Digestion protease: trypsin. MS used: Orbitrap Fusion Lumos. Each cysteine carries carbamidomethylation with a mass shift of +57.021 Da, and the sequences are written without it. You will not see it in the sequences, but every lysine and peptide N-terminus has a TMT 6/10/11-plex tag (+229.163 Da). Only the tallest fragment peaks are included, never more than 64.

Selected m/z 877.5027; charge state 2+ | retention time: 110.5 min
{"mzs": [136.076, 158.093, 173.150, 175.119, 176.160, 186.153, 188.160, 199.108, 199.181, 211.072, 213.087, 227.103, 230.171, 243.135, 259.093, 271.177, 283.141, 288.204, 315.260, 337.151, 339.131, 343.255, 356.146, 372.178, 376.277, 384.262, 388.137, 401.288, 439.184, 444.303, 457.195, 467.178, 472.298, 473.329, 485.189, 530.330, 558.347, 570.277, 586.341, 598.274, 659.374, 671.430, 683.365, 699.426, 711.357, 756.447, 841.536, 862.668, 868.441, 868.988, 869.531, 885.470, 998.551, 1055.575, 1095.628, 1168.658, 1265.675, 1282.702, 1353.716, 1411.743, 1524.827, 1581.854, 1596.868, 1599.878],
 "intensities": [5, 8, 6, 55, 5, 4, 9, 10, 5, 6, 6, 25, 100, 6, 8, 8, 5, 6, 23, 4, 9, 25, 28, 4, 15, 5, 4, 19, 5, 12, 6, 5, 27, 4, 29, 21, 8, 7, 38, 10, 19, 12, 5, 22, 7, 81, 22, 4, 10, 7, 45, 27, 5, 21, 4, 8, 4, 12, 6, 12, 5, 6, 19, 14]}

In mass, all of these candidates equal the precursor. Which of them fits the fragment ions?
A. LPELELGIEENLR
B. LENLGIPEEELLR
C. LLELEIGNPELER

Best fit: B
b and y ions matched: 4 for A, 19 for B and 3 for C.

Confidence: 99%
Annotation:
- y1-NH3+, 158.09
- y1+, 175.12
- PE-CO internal, 199.11
- PE internal, 227.10
- whole tag, 230.17
- EL internal, 243.14
- EE internal, 259.09
- y2-NH3+, 271.18
- y2+, 288.20
- a1+, 315.26
- b1+, 343.26
- PEE internal, 356.15
- EEL internal, 372.18
- y3-NH3+, 384.26
- EEE internal, 388.14
- y3+, 401.29
- a2+, 444.30
- b2+, 472.30
- PEEE internal, 485.19
- y4+, 530.33
- a3+, 558.35
- b3+, 586.34
- PEEEL internal, 598.27
- y5+, 659.37
- a4+, 671.43
- b4+, 699.43
- PEEELL internal, 711.36
- b5+, 756.45
- a6+, 841.54
- y7-NH3+, 868.44
- p-NH3++, 868.99
- b6+, 869.53
- y7+, 885.47
- y8+, 998.55
- y9+, 1055.58
- b8+, 1095.63
- y10+, 1168.66
- y11-NH3+, 1265.68
- y11+, 1282.70
- b10+, 1353.72
- y12+, 1411.74